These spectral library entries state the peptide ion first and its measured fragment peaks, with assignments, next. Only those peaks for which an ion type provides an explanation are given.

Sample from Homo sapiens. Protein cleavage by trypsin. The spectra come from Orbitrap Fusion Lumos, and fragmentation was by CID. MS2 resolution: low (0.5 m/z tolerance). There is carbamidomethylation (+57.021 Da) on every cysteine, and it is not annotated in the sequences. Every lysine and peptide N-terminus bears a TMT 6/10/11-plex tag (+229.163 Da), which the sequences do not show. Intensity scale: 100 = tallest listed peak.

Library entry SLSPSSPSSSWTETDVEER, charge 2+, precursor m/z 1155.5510
402.34: 10 a2
430.36: 37 b2
489.34: 15 a3
517.38: 100 b3
518.36: 27 b3 isotope
532.33: 80 y4
533.28: 18 y4 isotope
647.39: 10 y5
701.37: 20 b5
748.33: 24 y6
760.44: 16 a6
770.53: 20 b6-H2O
771.54: 9 b6-H2O isotope
788.53: 43 b6
789.57: 20 b6 isotope
877.49: 14 y7
972.59: 10 b8
978.52: 21 y8
979.43: 11 y8 isotope
1251.51: 14 y10
1252.65: 12 y10 isotope
1332.76: 11 b11
1522.75: 68 y13
1562.87: 19 b13
1592.81: 11 y14-NH3
1609.83: 21 y14
1696.80: 14 y15
1776.86: 25 y16-NH3
1778.90: 37 b15
1793.87: 59 y16
1863.86: 19 y17-NH3
1880.92: 14 y17
ID confidence: 99%

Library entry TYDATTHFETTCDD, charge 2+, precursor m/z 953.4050
409.16: 7 y3
492.20: 3 y4-H2O
510.29: 10 y4
583.83: 17 b8^2
609.38: 45 b3
611.25: 9 y5
648.36: 39 b9^2
680.40: 9 b4
689.89: 28 b10-H2O^2
698.91: 18 b10^2
740.37: 20 y6
781.48: 15 b5
820.46: 13 b12-H2O^2
829.50: 6 b12^2
864.60: 15 b6-H2O
882.53: 25 b6
887.04: 100 b13^2
944.46: 15 precursor-H2O^2
991.58: 12 a7
1001.59: 10 b7-H2O
1019.59: 40 b7
1024.48: 19 y8
1125.52: 10 y9
1138.71: 5 a8
1166.69: 34 b8
1226.56: 3 y10
1277.64: 4 b9-H2O
1279.53: 7 y11-H2O
1295.73: 39 b9
1297.54: 23 y11
1378.76: 6 b10-H2O
1396.74: 7 b10
1479.77: 4 b11-H2O
1497.72: 4 b11
1575.67: 3 y13
ID confidence: 99%